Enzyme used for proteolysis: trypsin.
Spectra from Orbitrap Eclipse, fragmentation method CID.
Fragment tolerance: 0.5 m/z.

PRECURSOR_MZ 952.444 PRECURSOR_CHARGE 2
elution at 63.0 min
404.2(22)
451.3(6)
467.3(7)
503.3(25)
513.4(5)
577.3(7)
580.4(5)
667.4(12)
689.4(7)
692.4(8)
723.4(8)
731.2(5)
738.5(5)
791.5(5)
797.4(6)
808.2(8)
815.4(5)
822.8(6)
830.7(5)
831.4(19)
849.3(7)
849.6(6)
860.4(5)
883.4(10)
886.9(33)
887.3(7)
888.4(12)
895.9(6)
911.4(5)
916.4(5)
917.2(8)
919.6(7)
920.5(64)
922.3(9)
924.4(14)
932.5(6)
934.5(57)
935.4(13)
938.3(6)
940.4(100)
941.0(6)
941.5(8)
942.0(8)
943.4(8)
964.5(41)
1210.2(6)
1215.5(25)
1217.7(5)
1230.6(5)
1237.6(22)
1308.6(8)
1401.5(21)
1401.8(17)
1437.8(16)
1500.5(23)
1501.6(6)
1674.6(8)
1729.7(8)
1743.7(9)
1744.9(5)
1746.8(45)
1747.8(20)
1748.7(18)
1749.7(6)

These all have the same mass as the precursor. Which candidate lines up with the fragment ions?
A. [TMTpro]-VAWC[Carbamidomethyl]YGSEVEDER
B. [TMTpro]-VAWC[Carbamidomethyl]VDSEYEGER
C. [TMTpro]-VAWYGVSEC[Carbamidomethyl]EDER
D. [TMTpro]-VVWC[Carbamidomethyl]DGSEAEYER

D
Series b and y, matched ions: 4 for A, 4 for B, 4 for C and 16 for D.

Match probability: 99%
Peak assignments: b1 404.2, y3 467.3, b2 503.3, y5 667.4, b3 689.4, b4-H2O 831.4, b4 849.3, y7 883.4, y8-H2O 922.3, y8 940.4, prec-H2O++ 943.4, b5 964.5, y10 1215.5, b8 1237.6, b9 1308.6, y11 1401.5, b10 1437.8, y12 1500.5, y12 iso1 1501.6, b12 1729.7